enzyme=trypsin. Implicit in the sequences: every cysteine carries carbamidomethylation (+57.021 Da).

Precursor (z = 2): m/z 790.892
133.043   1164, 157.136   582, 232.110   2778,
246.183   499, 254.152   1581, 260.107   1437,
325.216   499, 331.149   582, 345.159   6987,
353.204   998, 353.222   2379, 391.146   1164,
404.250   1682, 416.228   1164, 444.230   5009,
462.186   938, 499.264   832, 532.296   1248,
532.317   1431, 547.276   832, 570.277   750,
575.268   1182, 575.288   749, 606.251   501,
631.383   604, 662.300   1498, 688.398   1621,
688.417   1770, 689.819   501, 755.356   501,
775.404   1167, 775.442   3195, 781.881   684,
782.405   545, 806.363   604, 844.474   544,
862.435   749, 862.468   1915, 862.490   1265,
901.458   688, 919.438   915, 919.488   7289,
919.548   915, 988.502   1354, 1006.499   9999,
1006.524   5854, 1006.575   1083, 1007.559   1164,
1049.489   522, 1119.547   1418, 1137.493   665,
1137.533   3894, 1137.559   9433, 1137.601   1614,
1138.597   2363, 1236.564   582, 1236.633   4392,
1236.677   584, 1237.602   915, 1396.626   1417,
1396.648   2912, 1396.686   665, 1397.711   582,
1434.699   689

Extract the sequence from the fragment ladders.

The precursor's neutral mass is 1579.769 Da, given m/z 790.892 and charge 2+.

y series from the C-terminal end, starting value H2O + H+ (19.018):
y2 246.183: +227.165 = a gap that could be K + V
y4 404.250: +158.067 = a gap that could be A + S, or G + T
y5 532.317: +128.067 = Q
y6 631.383: +99.066 = V
y7 688.398: +57.015 = G
y8 775.442: +87.044 = S
y9 862.468: +87.026 = S
y10 919.488: +57.020 = G
y11 1006.524: +87.036 = S
y12 1137.559: +131.035 = M
y13 1236.633: +99.074 = V
y14 1396.648: +160.015 = C(+57.02)
From the final y ion to the full peptide (MH+): 184.13 = a gap that could be A + L/I

From a start of one proton (1.007), the b ions read from the N-terminal end:
b(n) 345.159: +344.152 = a stretch of undetermined residues
b(n) 444.230: +99.071 = V
b(n) 575.268: +131.038 = M
b(n) 662.300: +87.032 = S
b(n) 806.363: +144.063 = a gap that could be G + S
b(n) 1049.489: +243.126 = a gap that could be D + K, or R + S
b(n) 1434.699: +385.210 = a stretch of undetermined residues
Subtracting water and the last b ion from MH+: 128.07 = K

Given the precursor mass, the b ion at 1434.699 and the y ion at 246.183 break bonds that are 99.10 apart: V

These steps get as far as {184.13}CVMSGSSGVQ{158.067}VK, leaving the gaps open.

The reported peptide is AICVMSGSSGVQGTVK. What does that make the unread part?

Gap 184.13 -> AI (184.121)
Gap 158.067 -> GT (158.069)
Peptide mass: 1579.770 Da (calculated).

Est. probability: 0.99
Peak labels:
133.043	C(cam) immonium
157.136	a2
246.183	y2
260.107	internal CV
345.159	b3
391.146	internal CVM
404.250	y4
444.230	b4
532.317	y5
547.276	a5
575.268	b5
631.383	y6
662.300	b6
688.398	y7
689.819	y14-18(2+)
775.442	y8
781.881	precursor-18(2+)
806.363	b8
844.474	y9-18
862.468	y9
901.458	y10-18
919.488	y10
988.502	y11-18
1006.524	y11
1049.489	b11
1119.547	y12-18
1137.559	y12
1236.633	y13
1396.648	y14
1434.699	b15